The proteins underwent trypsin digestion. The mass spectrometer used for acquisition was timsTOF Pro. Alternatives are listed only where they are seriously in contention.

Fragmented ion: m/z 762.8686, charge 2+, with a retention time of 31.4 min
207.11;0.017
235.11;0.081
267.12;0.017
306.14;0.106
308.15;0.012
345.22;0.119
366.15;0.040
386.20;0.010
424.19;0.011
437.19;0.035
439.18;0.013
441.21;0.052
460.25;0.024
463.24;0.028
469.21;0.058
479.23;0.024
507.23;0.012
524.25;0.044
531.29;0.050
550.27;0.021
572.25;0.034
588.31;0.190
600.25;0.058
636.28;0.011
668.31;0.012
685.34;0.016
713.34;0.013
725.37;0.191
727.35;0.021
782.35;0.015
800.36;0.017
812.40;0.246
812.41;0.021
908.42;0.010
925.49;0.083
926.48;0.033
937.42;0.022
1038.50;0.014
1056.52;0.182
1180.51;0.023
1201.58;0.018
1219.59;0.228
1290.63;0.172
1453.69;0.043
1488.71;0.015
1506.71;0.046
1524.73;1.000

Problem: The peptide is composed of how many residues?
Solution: Residue count: 14.

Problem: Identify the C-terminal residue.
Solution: Residue: arginine (R).

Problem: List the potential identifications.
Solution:
1. AYAYMLSHGADGLR, probability 0.99

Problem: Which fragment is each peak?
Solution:
1524.73  precursor
812.40  y8
1219.59  y11
725.37  y7
588.31  y6
1056.52  y10
1290.63  y12
345.22  y3
306.14  b3
925.49  y9
235.11  b2
600.25  b5
469.21  b4
441.21  a4
531.29  y5
1453.69  y13
366.15  AYM internal
572.25  a5
463.24  y9^2
479.23  AYML internal
460.25  y4
1180.51  b11
937.42  b8
727.35  y13^2
1201.58  y11-H2O
207.11  a2
800.36  b7
685.34  a6
782.35  b7-H2O
713.34  b6